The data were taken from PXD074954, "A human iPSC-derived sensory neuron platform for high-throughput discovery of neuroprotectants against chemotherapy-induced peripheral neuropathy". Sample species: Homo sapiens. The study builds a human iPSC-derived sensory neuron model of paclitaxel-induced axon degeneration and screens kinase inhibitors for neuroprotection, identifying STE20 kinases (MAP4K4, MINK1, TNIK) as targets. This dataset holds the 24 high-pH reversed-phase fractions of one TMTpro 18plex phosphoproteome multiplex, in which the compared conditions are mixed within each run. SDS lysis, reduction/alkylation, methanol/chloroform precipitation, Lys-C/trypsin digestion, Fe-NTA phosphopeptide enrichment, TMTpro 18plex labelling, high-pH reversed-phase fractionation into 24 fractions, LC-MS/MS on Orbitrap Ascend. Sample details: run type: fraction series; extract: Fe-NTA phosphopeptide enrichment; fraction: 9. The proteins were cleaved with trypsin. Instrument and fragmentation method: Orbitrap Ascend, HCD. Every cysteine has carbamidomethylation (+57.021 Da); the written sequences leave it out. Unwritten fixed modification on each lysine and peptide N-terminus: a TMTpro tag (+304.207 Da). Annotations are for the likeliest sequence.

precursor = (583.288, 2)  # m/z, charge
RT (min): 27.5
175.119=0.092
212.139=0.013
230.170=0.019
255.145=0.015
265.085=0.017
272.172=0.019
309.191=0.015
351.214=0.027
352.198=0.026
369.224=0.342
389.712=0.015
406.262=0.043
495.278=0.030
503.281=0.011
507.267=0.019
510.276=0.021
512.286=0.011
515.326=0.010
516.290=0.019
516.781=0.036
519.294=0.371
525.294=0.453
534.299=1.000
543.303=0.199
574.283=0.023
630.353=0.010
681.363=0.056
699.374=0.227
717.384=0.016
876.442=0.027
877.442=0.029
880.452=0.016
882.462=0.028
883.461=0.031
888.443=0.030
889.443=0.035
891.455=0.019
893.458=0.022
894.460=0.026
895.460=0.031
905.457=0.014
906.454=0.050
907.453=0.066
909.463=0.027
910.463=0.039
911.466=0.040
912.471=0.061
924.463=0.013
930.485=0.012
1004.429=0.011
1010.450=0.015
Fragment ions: 175.119 is y1 +R, 272.172 is y2 +P, 369.224 is y3 +P, 406.262 is b1 +T, 630.353 is b3 +HS, 255.145 is y2-NH3, 351.214 is y3-H2O, 352.198 is y3-NH3, 699.374 is b4-H3PO4, 515.326 is a2, 534.299 is prec-H3PO4²⁺, 574.283 is prec-H2O²⁺
Candidates:
  THSS[Phospho]PPR (98%)
Calculated mass: 1164.5613 Da; Explained intensity: 48%; Backbone bonds with an ion: 5 of 6; From protein: Hepatic and glial cell adhesion molecule (HEPACAM, Q14CZ8); Protein positions: 374-380